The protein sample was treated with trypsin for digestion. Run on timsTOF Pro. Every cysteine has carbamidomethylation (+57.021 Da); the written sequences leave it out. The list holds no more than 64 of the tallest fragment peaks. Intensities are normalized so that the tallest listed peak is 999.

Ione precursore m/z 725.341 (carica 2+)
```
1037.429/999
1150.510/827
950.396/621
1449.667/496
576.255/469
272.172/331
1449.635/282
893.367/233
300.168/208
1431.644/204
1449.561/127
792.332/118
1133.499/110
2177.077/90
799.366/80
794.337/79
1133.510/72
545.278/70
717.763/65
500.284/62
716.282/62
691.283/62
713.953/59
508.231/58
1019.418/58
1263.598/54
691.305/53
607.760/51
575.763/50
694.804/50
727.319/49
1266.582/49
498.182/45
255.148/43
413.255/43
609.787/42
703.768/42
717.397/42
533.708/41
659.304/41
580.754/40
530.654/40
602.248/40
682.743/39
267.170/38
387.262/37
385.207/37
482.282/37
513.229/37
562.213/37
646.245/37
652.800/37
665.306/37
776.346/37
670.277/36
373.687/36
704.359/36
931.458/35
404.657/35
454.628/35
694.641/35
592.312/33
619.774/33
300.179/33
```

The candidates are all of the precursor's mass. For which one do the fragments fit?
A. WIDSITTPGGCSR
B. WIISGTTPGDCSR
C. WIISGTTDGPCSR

Answer: C
Count of matched b and y ions: 4 for A, 11 for B and 13 for C.

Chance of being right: 99%
Peaks accounted for:
* 272.172 = a2
* 300.168 = b2
* 413.255 = b3
* 482.282 = b4-H2O
* 500.284 = b4
* 575.763 = y11++
* 576.255 = y5
* 691.283 = y6
* 792.332 = y7
* 893.367 = y8
* 931.458 = b9
* 950.396 = y9
* 1019.418 = y10-H2O
* 1037.429 = y10
* 1133.499 = y11-NH3
* 1150.510 = y11
* 1263.598 = y12